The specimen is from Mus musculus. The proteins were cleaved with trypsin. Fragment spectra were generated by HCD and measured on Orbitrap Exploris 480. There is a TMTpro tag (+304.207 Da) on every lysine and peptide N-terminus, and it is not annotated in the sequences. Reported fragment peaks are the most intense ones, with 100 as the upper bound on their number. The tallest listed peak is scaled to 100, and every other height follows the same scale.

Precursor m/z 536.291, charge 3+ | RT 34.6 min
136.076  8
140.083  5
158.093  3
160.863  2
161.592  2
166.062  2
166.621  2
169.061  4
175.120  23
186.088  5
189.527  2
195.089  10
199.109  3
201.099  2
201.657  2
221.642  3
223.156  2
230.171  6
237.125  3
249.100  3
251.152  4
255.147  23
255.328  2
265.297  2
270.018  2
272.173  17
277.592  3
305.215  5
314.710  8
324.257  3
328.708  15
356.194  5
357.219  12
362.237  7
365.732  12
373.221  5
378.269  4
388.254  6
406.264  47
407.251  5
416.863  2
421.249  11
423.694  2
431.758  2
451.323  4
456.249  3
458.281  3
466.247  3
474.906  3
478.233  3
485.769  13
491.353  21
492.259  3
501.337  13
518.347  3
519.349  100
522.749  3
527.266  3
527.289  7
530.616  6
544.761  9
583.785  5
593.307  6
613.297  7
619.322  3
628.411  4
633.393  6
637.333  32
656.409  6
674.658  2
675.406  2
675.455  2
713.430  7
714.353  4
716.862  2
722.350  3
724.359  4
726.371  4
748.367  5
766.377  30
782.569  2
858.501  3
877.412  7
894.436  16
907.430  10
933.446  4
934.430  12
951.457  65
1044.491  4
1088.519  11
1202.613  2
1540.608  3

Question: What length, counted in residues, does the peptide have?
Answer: It contains 11 residues.

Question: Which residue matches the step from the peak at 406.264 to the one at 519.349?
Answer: Taking the difference yields 113.085, in agreement with leucine or isoleucine (L/I), residue mass 113.084.

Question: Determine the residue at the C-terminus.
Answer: Arginine, R.

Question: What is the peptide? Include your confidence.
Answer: {"TLHGQETYTPR": "99%"}

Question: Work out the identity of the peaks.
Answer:
519.349  b2
951.457  y8
406.264  b1
637.333  y5
766.377  y6
255.147  y2-NH3
175.120  y1
491.353  a2
272.173  y2
894.436  y7
328.708  b3++
485.769  b6++
501.337  b2-H2O
357.219  b4++
934.430  y8-NH3
1088.519  y9
421.249  b5++
195.089  internal HG
544.761  y9++
136.076  immonium Y
527.289  b7-H2O++
713.430  b4
877.412  y7-NH3
656.409  b3
530.616  parent-NH3+++
373.221  y3
748.367  y6-H2O
186.088  internal GQ
356.194  y3-NH3
305.215  cleaved tag
933.446  y8-H2O
251.152  internal LH
378.269  a1
628.411  a3
199.109  internal TP
158.093  y1-NH3
619.322  y5-H2O
223.156  internal LH-CO

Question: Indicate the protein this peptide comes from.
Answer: Protein misato homolog 1 (Msto1, Q2YDW2), residues 56 to 66.

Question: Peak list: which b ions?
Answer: b1, b2, b3, b4, b5 and b6.

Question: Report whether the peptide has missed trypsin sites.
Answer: Zero.